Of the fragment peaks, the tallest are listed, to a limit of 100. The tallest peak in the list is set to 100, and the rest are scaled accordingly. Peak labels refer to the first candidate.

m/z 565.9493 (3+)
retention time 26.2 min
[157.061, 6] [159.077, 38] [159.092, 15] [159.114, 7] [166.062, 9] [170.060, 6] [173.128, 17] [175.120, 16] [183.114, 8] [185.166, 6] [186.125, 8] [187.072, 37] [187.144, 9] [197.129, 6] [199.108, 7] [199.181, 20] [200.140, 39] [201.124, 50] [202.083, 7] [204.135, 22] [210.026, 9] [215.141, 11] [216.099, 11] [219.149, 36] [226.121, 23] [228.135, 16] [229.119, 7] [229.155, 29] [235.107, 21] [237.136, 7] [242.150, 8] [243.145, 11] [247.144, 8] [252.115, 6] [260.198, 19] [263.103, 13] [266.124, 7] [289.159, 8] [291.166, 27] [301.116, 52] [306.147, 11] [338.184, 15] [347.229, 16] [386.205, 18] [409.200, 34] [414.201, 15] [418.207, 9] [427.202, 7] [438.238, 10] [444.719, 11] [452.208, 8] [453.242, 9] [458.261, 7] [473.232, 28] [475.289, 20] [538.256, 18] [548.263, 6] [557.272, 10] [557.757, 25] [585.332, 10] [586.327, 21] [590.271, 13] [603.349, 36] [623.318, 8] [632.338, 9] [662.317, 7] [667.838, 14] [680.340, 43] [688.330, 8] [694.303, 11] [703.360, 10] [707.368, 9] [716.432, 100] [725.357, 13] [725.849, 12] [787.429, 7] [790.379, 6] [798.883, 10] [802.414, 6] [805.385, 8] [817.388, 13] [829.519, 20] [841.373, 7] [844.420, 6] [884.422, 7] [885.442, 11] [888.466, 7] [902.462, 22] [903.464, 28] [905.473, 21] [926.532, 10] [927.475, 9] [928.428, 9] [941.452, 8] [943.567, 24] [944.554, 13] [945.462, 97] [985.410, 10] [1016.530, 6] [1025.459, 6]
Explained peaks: 175.12 y(1) +R | 289.16 y(2) +N | 418.21 y(3) +E | 632.34 y(5) +TL | 945.46 y(8) +PSE | 473.23 y(8)^2 | 667.84 y(11)^2 +FNK | 725.36 y(12)^2 +D | 798.88 y(13)^2 +F | 247.14 b(2) +VF | 928.43 y(8)-17 | 790.38 y(13)-17^2 | 219.15 a(2)
Hits: {"VFDFNKPSETLENR": "99%"}
Formula: C75H114N20O25
Calculated monoisotopic mass: 1694.8264 Da
Intensity explained: 16%
Backbone bonds with an ion: 8 of 13
Measured neutral mass: 1694.826 Da
Order not shown by the fragments: F4-K6, P7-E9, T10-L11

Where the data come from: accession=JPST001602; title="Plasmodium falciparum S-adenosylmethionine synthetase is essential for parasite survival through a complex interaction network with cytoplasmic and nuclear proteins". Recorded for this sample: organism: Plasmodium falciparum; strain: NF54; extract: streptavidin pull-down of biotinylated proteins; method: nanoLC-MS/MS Orbitrap Exploris 480 DDA positive mode. Cleaved with trypsin. Fragmentation was done with HCD.